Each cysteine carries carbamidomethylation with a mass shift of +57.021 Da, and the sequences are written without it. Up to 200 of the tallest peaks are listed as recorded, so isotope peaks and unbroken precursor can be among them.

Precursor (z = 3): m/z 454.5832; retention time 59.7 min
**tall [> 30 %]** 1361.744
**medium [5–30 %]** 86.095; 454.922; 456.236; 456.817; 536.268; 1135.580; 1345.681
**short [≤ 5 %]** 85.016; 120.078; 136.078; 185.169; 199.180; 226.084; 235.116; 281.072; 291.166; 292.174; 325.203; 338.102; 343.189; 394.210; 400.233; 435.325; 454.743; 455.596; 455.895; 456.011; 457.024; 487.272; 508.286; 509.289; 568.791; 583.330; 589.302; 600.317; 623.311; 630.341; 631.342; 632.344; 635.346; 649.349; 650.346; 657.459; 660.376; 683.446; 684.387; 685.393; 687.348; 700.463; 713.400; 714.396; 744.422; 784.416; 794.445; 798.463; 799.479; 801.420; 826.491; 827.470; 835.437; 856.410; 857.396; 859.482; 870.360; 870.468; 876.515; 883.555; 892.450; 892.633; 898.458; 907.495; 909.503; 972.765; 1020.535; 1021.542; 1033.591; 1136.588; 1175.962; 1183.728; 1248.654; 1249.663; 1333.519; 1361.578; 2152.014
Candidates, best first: {"LLDKGWLSSAGSK": "confident"}
PTMs: none
Molecular formula: C61H100N16O19
Theoretical neutral mass: 1360.7351 Da
Bond coverage: 8 of 12
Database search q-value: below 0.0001
Annotation:
1361.74: precursor
536.27: y6
86.10: imm(L/I)
1135.58: y11
649.35: y7
1248.65: y12
892.45: y9
713.40: b6
199.18: a2
835.44: y8
291.17: y3
1249.66: y12 isotope
826.49: b7
1020.54: y10
1136.59: y11 isotope

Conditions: The sample was sourced from Pseudomonas fluorescens. Conditions of this sample: material: cells; medium: BHI broth; time: 24 h growth; extract: whole-cell lysate, tryptic digest. The sample was digested using trypsin. The data come from TripleTOF 6600.